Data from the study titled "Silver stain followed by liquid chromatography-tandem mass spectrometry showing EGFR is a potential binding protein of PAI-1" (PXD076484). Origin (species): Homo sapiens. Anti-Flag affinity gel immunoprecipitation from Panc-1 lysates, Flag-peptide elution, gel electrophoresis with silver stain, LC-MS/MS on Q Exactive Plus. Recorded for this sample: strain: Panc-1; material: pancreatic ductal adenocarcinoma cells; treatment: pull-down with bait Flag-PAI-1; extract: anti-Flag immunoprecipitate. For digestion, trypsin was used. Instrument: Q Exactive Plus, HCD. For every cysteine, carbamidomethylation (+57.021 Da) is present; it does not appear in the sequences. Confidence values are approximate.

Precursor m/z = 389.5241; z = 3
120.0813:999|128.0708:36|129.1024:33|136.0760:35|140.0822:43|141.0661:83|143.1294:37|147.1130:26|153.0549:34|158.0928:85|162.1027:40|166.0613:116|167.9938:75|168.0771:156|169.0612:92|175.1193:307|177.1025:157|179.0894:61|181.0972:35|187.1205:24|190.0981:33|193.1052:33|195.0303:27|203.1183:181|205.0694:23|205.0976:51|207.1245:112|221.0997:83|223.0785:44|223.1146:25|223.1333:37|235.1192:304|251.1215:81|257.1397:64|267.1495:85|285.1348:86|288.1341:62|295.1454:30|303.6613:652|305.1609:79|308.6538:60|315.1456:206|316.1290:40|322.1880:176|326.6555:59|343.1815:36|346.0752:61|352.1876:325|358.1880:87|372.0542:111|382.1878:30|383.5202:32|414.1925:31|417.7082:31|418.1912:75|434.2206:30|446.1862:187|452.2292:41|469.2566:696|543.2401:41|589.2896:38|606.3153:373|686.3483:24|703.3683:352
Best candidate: QGFMPHFFR
Confidence: near certain, 99%
PTMs: none | Calculated monoisotopic mass: 1165.5491 Da | Share of listed intensity explained: 75% | Backbone bonds with an ion: 6 of 8 | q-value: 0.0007 | Protein match: Plasminogen activator inhibitor 1 (SERPINE1, P05121) | Protein's organism: Homo sapiens | Precursor neutral mass: 1165.550 Da | Specificity: one end was not made by the enzyme
Interpreted peaks: y1 = 175.12; y2 = 322.19; y3 = 469.26; y4 = 606.32; y4++ = 303.66; y5 = 703.37; y5++ = 352.19; y6++ = 417.71; y3-NH3 = 452.23; y4-NH3 = 589.29; y4-NH3++ = 295.15; y5-NH3 = 686.35; b2-H2O = 168.08; b2-NH3 = 169.06; b3-H2O = 315.15; b3-NH3 = 316.13; b4-H2O = 446.19; b5-H2O = 543.24; a2 = 158.09; a3 = 305.16; precursor-H2O+++ = 383.52; internal GF-CO = 177.10; internal GF = 205.10; internal PH-CO = 207.12; internal PH = 235.12; internal HF-CO = 257.14; internal HF = 285.13; internal PHF = 382.19; Imm-F = 120.08